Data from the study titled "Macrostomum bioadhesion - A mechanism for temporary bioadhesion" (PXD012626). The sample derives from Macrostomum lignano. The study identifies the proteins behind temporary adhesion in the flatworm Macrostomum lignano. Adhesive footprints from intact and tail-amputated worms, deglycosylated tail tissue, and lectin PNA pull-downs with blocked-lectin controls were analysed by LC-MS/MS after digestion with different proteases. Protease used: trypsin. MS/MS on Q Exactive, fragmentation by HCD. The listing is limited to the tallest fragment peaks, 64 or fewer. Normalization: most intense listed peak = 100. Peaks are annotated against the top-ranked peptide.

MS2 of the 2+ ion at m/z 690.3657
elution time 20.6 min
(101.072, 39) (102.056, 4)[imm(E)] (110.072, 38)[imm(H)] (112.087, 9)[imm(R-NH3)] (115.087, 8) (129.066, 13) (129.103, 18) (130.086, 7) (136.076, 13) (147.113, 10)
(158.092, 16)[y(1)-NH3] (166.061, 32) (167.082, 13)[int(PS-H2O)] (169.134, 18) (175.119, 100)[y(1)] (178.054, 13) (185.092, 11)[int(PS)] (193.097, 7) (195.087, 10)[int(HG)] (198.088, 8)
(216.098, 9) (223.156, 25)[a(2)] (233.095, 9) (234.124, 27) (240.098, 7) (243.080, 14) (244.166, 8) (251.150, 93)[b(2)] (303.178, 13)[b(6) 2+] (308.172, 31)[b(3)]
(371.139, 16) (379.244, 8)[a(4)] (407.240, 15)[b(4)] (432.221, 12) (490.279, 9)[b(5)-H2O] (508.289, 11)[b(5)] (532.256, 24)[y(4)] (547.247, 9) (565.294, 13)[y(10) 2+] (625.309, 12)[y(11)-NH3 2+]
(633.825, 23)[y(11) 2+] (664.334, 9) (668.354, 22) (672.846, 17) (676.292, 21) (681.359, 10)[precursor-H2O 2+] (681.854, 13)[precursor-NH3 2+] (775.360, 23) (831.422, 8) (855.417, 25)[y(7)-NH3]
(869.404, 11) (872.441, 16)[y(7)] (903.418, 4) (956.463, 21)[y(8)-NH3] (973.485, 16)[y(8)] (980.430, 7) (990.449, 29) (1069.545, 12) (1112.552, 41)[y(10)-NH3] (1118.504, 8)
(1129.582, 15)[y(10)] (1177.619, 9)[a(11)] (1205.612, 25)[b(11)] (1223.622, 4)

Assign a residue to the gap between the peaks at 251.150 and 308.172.
The gap comes to 57.022. The residue that fits is glycine (G), residue mass 57.021.

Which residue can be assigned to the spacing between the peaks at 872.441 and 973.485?
The spacing of 101.044 matches threonine (T), whose residue mass is 101.048.

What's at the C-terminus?
R = arginine.

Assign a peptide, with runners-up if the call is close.
LHGVTPSRPMER, 99%
Probably mixed in: EMQSQVEDEQR, charge 2, m/z 689.80; its peaks: 432.22 (y(3)), 547.25 (y(4)), 676.29 (y(5)), 775.36 (y(6)), 903.42 (y(7)), 990.45 (y(8)), 1118.50 (y(9))